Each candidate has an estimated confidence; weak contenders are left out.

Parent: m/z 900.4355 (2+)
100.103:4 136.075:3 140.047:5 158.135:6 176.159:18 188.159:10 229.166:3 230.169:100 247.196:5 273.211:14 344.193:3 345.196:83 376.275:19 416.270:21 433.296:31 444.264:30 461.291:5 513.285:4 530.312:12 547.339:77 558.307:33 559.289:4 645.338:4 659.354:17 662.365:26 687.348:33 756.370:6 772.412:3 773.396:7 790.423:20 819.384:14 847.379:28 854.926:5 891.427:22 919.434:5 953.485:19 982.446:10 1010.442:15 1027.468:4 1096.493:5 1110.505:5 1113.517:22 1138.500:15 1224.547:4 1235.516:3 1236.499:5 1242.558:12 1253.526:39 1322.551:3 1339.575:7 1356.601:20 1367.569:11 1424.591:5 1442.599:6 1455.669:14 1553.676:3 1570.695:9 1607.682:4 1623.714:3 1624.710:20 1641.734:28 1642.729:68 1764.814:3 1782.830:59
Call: [+229.1629]-DVNEC[+57.0215]YQDNGK[+229.1629]
Certainty: 99%
Not ruled out: n/a
Modifications: a TMT 6/10/11-plex tag on the N-terminus, carbamidomethylation on C5 and a TMT 6/10/11-plex tag on K11; Molecular formula: C69[13C]8H120N18[15N]2O27S; Monoisotopic mass: 1798.8562 Da; Share of listed intensity explained: 72%; Backbone bonds with an ion: 10 of 10; Taxon: Nematostella vectensis; Measured neutral mass: 1798.856 Da
Peak assignments:
* 230.169 = cleaved tag
* 345.196 = b1
* 547.339 = y3
* 1253.526 = b8
* 687.348 = b4
* 558.307 = b3
* 433.296 = y2
* 444.264 = b2
* 847.379 = b5
* 662.365 = y4
* 1113.517 = y7
* 891.427 = prec-H2O^2
* 416.270 = a2
* 790.423 = y5
* 1356.601 = y9
* 953.485 = y6
* 376.275 = y1
* 659.354 = a4
* 1010.442 = b6
* 1138.500 = b7
* 1455.669 = y10
* 819.384 = a5
* 530.312 = a3
* 1242.558 = y8
* 1367.569 = b9
* 982.446 = a6
* 1339.575 = y9-NH3
* 773.396 = y5-NH3
* 1236.499 = b8-NH3
* 1110.505 = a7
* 1424.591 = b10
* 1096.493 = y7-NH3
* 1224.547 = y8-H2O
* 645.338 = y4-NH3
* 772.412 = y5-H2O
* 136.075 = immonium Y
* 1235.516 = b8-H2O

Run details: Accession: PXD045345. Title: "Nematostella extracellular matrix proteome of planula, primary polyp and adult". Derived from Nematostella vectensis. The sample: material: decellularized mesoglea (extracellular matrix). Enzyme used for proteolysis: trypsin. The peptides were measured on Q Exactive.